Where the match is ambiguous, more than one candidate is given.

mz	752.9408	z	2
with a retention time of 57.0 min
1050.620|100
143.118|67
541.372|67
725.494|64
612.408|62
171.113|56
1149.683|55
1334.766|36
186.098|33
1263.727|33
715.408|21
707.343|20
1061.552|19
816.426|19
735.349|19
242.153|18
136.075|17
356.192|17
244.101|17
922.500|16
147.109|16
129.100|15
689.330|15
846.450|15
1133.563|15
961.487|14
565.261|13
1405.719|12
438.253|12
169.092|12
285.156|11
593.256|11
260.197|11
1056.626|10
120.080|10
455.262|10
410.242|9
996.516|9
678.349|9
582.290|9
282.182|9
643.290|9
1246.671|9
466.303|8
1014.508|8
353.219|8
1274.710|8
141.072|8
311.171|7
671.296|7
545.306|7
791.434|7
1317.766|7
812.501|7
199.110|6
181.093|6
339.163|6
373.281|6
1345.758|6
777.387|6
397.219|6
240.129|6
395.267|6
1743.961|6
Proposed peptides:
- AVANVN[Ammonia-loss]DIIAPALIK: medium, 70%
- something else: very low, 30%
What each peak is:
- 143.12: a2
- 171.11: b2
- 242.15: b3
- 260.20: y2
- 282.18: internal IAP
- 285.16: internal VAN
- 339.16: b4-NH3
- 353.22: internal IAPA
- 356.19: b4
- 373.28: y3
- 395.27: internal IIAP
- 455.26: b5
- 541.37: y5
- 612.41: y6
- 725.49: y7
- 1050.62: y10
- 1061.55: b11
- 1149.68: y11
- 1263.73: y12
- 1334.77: y13

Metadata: The digest was prepared with trypsin.